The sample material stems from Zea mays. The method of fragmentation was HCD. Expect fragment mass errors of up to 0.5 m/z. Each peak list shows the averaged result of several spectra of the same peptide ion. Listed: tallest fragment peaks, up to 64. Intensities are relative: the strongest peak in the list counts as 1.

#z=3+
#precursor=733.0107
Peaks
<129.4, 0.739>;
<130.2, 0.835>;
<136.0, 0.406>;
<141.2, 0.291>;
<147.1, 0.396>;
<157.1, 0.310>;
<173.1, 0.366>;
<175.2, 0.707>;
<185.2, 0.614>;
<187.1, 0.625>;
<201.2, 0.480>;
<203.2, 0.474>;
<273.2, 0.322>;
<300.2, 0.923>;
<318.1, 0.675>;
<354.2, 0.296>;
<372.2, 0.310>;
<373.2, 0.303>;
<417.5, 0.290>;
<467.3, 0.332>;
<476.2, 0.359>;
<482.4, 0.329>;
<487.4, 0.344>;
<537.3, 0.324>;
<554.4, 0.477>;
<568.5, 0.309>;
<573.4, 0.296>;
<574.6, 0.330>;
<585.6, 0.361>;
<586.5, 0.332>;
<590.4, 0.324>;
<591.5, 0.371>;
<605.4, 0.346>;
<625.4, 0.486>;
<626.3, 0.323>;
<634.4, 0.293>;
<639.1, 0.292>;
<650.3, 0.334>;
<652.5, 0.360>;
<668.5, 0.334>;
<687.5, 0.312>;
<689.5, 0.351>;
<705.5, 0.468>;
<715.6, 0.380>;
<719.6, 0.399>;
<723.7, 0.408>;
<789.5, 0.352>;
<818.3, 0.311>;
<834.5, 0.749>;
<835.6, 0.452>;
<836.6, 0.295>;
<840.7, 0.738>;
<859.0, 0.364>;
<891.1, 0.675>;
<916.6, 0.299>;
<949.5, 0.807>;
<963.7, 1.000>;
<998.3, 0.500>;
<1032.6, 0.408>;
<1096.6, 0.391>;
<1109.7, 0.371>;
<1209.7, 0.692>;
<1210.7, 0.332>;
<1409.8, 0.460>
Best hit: TTDVTGNVTVIM(+15.99)N(+0.98)DKDEEAK
Probability: 99%
Next best: -
PTMs: oxidation on M12 and deamidation on N13
Formula: C89H149N23O39S
Theoretical neutral mass: 2196.0104 Da
Matched intensity: 36%
Bonds covered: 12 of 19
Labelled peaks: 147.1 is y1, 591.5 is y5, 719.6 is y6, 834.5 is y7, 949.5 is y8, 1096.6 is y9, 1209.7 is y10, 605.4 is y10++, 1409.8 is y12, 705.5 is y12++, 840.7 is y15++, 891.1 is y16++, 998.3 is y18++, 203.2 is b2, 689.5 is b7, 573.4 is y5-H2O, 185.2 is b2-H2O, 175.2 is a2, 835.6 is y7 13C, 1210.7 is y10 13C